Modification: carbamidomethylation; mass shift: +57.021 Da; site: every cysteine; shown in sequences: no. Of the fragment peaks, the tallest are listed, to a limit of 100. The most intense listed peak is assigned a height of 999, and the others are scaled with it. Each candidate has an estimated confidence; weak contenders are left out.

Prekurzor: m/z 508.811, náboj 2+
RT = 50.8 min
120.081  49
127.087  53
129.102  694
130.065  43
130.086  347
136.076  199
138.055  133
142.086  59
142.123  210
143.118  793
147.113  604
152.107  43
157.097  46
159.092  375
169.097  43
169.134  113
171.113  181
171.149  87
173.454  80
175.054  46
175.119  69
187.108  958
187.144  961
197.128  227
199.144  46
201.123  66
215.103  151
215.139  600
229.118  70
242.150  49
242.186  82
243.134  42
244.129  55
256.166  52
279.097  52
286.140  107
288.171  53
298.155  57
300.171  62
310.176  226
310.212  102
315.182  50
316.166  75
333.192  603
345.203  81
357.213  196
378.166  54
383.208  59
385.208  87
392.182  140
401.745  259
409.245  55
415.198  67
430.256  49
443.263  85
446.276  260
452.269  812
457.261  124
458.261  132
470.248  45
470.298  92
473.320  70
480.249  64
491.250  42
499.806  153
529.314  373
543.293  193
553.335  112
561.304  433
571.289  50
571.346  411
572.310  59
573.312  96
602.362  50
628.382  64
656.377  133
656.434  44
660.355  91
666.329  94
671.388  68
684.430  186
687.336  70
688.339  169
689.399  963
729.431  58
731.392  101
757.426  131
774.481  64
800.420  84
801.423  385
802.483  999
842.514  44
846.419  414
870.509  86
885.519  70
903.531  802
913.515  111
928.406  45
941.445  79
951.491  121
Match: ITIKDIWK, very high, 99%
Formula: C49H81N11O12
Intensity explained: 60%
Organism: Sulfurospirillum multivorans
Measured neutral mass: 1015.607 Da
Termini: one end was not made by the enzyme
Residues whose order the peaks leave open: none
What each peak is: 147.11 y_1, 333.19 y_2, 446.28 y_3, 561.30 y_4, 689.40 y_5, 345.20 y_5^2+, 802.48 y_6, 401.75 y_6^2+, 903.53 y_7, 452.27 y_7^2+, 215.14 b_2, 571.35 b_5, 684.43 b_6, 870.51 b_7, 129.10 y_1-H2O, 130.09 y_1-NH3, 315.18 y_2-H2O, 316.17 y_2-NH3, 543.29 y_4-H2O, 671.39 y_5-H2O, 885.52 y_7-H2O, 443.26 y_7-H2O^2+, 197.13 b_2-H2O, 310.21 b_3-H2O, 553.34 b_5-H2O, 187.14 a_2, 656.43 a_6, 842.51 a_7, 499.81 precursor-H2O^2+, 201.12 int DI-CO, 229.12 int DI, 242.19 int IK, 244.13 int KD, 300.17 int IW, 357.21 int IKD, 415.20 int DIW, 458.26 int TIKD, 470.30 int IKDI, 159.09 imm. W

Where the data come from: Species listed for the study: Sulfurospirillum multivorans and Sulfurospirillum cavolei NBRC 109482. Conditions of this sample: material: cells; extract: crude extract, short SDS gel cleanup. Digestion protease: trypsin. Fragmentation was carried out by HCD, with Orbitrap Fusion as the instrument.